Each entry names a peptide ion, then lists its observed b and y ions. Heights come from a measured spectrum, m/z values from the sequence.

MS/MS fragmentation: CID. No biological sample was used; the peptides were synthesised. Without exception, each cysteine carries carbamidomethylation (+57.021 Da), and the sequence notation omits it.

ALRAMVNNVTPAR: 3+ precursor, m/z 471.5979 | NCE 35
171.118	7	b3²⁺
172.108	14	y3²⁺
175.119	25	y1
185.128	276	b2
222.632	23	y4²⁺
246.156	24	y2
272.157	16	b5²⁺
272.166	16	y5²⁺
321.691	34	b6²⁺
329.188	37	y6²⁺
341.230	42	b3
343.209	235	y3
378.713	97	b7²⁺
386.209	67	y7²⁺
412.267	36	b4
435.734	397	b8²⁺
435.743	397	y8²⁺
444.257	999	y4
485.269	912	b9²⁺
501.263	7	y9²⁺
535.792	198	b10²⁺
543.307	138	b5
543.325	138	y5
584.319	77	b11²⁺
614.833	68	y11²⁺
619.837	9	b12²⁺
642.376	99	b6
657.368	65	y6
671.375	12	y12²⁺
756.419	46	b7
771.411	6	y7
870.461	75	b8
870.479	75	y8
969.530	14	b9

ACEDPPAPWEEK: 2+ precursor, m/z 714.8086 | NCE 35
232.075	94	b2
276.155	19	y2
361.118	59	b3
380.187	1	y6²⁺
405.198	43	y3
476.145	453	b4
477.240	102	y8²⁺
573.197	35	b5
591.277	5	y4
599.275	12	y10²⁺
670.250	48	b6
679.290	34	y11²⁺
688.330	388	y5
741.287	297	b7
759.367	31	y6
838.340	3	b8
856.420	72	y7
953.473	999	y8
1024.419	32	b9
1068.500	139	y9
1153.462	59	b10
1197.542	128	y10
1282.505	31	b11

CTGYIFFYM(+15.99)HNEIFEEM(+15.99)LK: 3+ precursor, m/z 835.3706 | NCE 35
260.197	22	y2
262.086	49	b2
319.107	77	b3
333.162	38	y5²⁺
407.232	45	y3
463.239	30	y7²⁺
482.170	147	b4
527.760	50	y8²⁺
536.275	43	y4
595.254	114	b5
653.311	131	y10²⁺
665.317	94	y5
725.800	152	b11²⁺
726.828	260	y11²⁺
742.323	145	b6
790.321	288	b12²⁺
808.360	617	y12²⁺
812.386	373	y6
881.894	250	y13²⁺
889.391	40	b7
920.397	34	b14²⁺
925.470	111	y7
955.429	822	y14²⁺
1011.971	624	y15²⁺
1049.440	68	b16²⁺
1052.455	49	b8
1054.513	80	y8
1093.502	232	y16²⁺
1122.013	999	y17²⁺
1122.957	384	b17²⁺
1168.555	102	y9
1172.537	86	y18²⁺
1179.499	35	b18²⁺
1199.490	78	b9
1305.614	48	y10
1336.549	27	b10
1450.592	12	b11
1452.650	21	y11
1579.634	5	b12
1615.713	2	y12
1692.719	3	b13

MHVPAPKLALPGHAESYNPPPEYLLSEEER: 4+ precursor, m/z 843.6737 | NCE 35
269.107	13	b2
292.170	1	b8³⁺
304.162	7	y2
317.163	1	b6²⁺
325.143	1	y5²⁺
353.544	1	b10³⁺
368.175	39	b3
433.204	11	y3
438.227	4	y7²⁺
473.271	2	b9²⁺
474.268	1	b14³⁺
517.282	4	b15³⁺
519.759	7	y8²⁺
529.813	13	b10²⁺
536.265	11	b5
562.247	33	y4
578.339	4	b11²⁺
584.280	17	y9²⁺
600.647	6	b17³⁺
606.850	1	b12²⁺
632.806	28	y10²⁺
638.661	166	b18³⁺
649.279	128	y5
671.012	100	b19³⁺
675.379	5	b13²⁺
681.333	34	y11²⁺
703.363	34	b20³⁺
710.898	5	b14²⁺
729.859	716	y12²⁺
739.675	1	y19³⁺
761.413	5	b7
762.363	93	y6
772.026	2	y20³⁺
775.419	12	b15²⁺
778.728	32	b22³⁺
786.881	27	y13²⁺
809.720	6	y21³⁺
818.935	5	b16²⁺
833.083	59	b23³⁺
833.399	59	y22³⁺
868.412	3	y14²⁺
871.094	174	y23³⁺
875.447	35	y7
900.467	51	b17²⁺
937.483	15	b26³⁺
945.534	2	b9
957.488	999	b18²⁺
969.822	6	y26³⁺
976.450	1	y16²⁺
1006.015	88	b19²⁺
1011.968	2	y17²⁺
1038.510	24	y8
1054.541	13	b20²⁺
1058.618	11	b10
1066.525	25	b29³⁺
1080.882	8	y29³⁺
1109.008	1	y19²⁺
1155.671	6	b11
1157.535	13	y20²⁺
1167.553	44	y9
1167.589	44	b22²⁺
1214.077	1	y21²⁺
1249.120	31	b23²⁺
1249.595	31	y22²⁺
1264.606	76	y10
1305.662	27	b24²⁺
1306.137	27	y23²⁺
1349.751	1	b13
1361.658	65	y11
1370.185	1	y24²⁺
1420.788	1	b14
1458.711	17	y12
1502.756	1	y27²⁺
1549.831	1	b15
1572.754	2	y13
1735.817	1	y14

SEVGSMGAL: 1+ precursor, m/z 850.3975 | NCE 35
260.160	19	y3
316.150	19	b3
373.172	30	b4
391.201	76	y4
460.204	47	b5
478.233	40	y5
535.254	141	y6
591.244	231	b6
634.323	485	y7
648.266	149	b7
719.303	999	b8
763.365	21	y8

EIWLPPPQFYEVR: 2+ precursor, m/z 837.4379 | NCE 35
243.134	3	b2
274.187	7	y2
403.230	2	y3
421.214	1	y6²⁺
429.213	184	b3
469.740	7	y7²⁺
518.267	17	y8²⁺
542.297	222	b4
566.793	256	y9²⁺
623.335	36	y10²⁺
639.350	18	b5
713.362	5	y5
716.375	25	y11²⁺
736.403	2	b6
772.917	3	y12²⁺
841.420	1	y6
938.473	11	y7
961.514	2	b8
1035.526	51	y8
1108.583	2	b9
1132.579	999	y9
1245.663	24	y10
1271.646	1	b10
1400.688	2	b11
1431.742	3	y11
1499.757	2	b12
1544.826	1	y12

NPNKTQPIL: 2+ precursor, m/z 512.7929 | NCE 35
212.103	50	b2
245.186	10	y2
278.148	1	b5²⁺
326.146	12	b3
342.177	311	b6²⁺
342.239	311	y3
350.224	1	y6²⁺
390.704	121	b7²⁺
407.245	9	y7²⁺
447.246	999	b8²⁺
454.241	27	b4
455.771	436	y8²⁺
470.297	26	y4
555.289	19	b5
571.345	25	y5
683.347	286	b6
699.440	54	y6
780.400	8	b7
813.483	82	y7
893.484	22	b8
910.536	5	y8

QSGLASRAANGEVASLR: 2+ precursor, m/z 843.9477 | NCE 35
273.119	12	b3
288.203	10	y2
375.235	106	y3
386.203	58	b4
386.209	58	b8²⁺
423.227	29	y8²⁺
446.272	181	y4
457.241	78	b5
494.265	20	y10²⁺
544.273	36	b6
545.341	999	y5
572.315	117	y11²⁺
615.831	181	y12²⁺
621.315	68	b13²⁺
651.350	61	y13²⁺
656.834	81	b14²⁺
674.383	182	y6
700.350	203	b15²⁺
700.374	203	b7
707.892	100	y14²⁺
731.405	901	y7
736.402	316	y15²⁺
771.411	216	b8
779.918	109	y16²⁺
916.485	278	y9
956.491	138	b10
987.522	607	y10
1013.512	69	b11
1142.555	648	b12
1143.623	475	y11
1230.655	37	y12
1241.623	232	b13
1301.692	7	y13
1312.660	270	b14
1399.692	58	b15
1471.798	10	y15
1512.776	305	b16
1558.830	11	y16

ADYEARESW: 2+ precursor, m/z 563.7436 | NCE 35
187.071	66	b2
205.097	301	y1
289.140	1	y4²⁺
292.129	162	y2
350.135	107	b3
353.661	2	b6²⁺
389.180	12	y6²⁺
418.183	16	b7²⁺
421.172	53	y3
461.699	267	b8²⁺
470.712	999	y7²⁺
479.177	193	b4
528.225	65	y8²⁺
550.214	165	b5
577.273	265	y4
648.310	563	y5
706.315	192	b6
777.353	350	y6
835.358	229	b7
922.390	758	b8
940.416	216	y7
1055.443	8	y8

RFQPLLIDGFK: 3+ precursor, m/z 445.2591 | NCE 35
147.113	2	y1
176.105	1	y3²⁺
216.621	31	b3²⁺
233.618	3	y4²⁺
265.148	522	b4²⁺
290.160	107	y5²⁺
294.181	4	y2
304.177	14	b2
321.690	801	b5²⁺
346.703	160	y6²⁺
351.203	57	y3
378.232	368	b6²⁺
403.245	2	y7²⁺
432.235	511	b3
434.774	125	b7²⁺
451.771	44	y8²⁺
466.230	149	y4
492.287	18	b8²⁺
515.800	65	y9²⁺
520.798	3	b9²⁺
529.288	29	b4
579.314	543	y5
594.332	21	b10²⁺
642.372	289	b5
692.398	999	y6
755.456	88	b6
805.482	18	y7
902.535	12	y8

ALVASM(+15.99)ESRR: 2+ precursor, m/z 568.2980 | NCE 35
175.119	534	y1
185.128	413	b2
284.197	713	b3
331.220	32	y2
355.234	455	b4
391.185	128	y6²⁺
418.252	999	y3
426.703	400	y7²⁺
442.266	171	b5
476.237	746	y8²⁺
481.242	252	b9²⁺
532.779	736	y9²⁺
547.295	767	y4
589.301	45	b6
694.330	103	y5
718.344	307	b7
781.362	73	y6
805.376	112	b8
852.399	138	y7
951.468	75	y8
961.477	718	b9

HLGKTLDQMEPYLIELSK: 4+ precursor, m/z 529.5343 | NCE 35
174.118	1	y3²⁺
217.471	20	b6³⁺
234.145	48	y2
251.150	26	b2
255.813	21	b7³⁺
269.161	28	b5²⁺
295.181	228	y5²⁺
298.500	28	b8³⁺
308.172	22	b3
342.180	31	b9³⁺
347.229	119	y3
351.723	318	y6²⁺
383.216	69	b7²⁺
385.194	116	b10³⁺
417.545	164	b11³⁺
433.255	47	y7²⁺
436.267	35	b4
447.246	110	b8²⁺
471.899	336	b12³⁺
476.271	458	y4
481.781	579	y8²⁺
509.594	683	b13³⁺
546.303	21	y9²⁺
547.289	225	b14³⁺
577.287	462	b10²⁺
589.356	928	y5
590.303	397	b15³⁺
603.322	52	y15³⁺
622.329	79	y16³⁺
625.814	323	b11²⁺
650.398	54	b6
675.852	319	y11²⁺
702.440	497	y6
707.345	999	b12²⁺
733.366	17	y12²⁺
763.887	716	b13²⁺
765.425	59	b7
820.429	33	b14²⁺
840.432	13	y14²⁺
865.503	32	y7
884.951	41	b15²⁺
893.484	13	b8
904.479	7	y15²⁺
941.493	10	b16²⁺
962.556	65	y8
989.532	2	y17²⁺
1024.524	1	b9

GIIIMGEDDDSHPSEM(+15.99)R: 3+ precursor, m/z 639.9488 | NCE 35
226.102	2	y3²⁺
269.618	1	y4²⁺
284.197	114	b3
318.145	2	y5²⁺
322.154	9	y2
397.281	105	b4
430.190	19	y7²⁺
451.197	2	y3
487.703	10	y8²⁺
528.321	196	b5
538.229	5	y4
585.343	36	b6
602.730	58	y10²⁺
635.282	1	y5
667.252	85	y11²⁺
695.762	999	y12²⁺
714.385	14	b7
734.325	2	b14²⁺
761.283	785	y13²⁺
772.341	3	y6
798.846	7	b15²⁺
817.825	613	y14²⁺
829.412	10	b8
859.373	7	y7
874.367	246	y15²⁺
944.439	5	b9
974.400	3	y8
1059.466	7	b10
1089.427	1	y9
1146.498	2	b11
1283.557	1	b12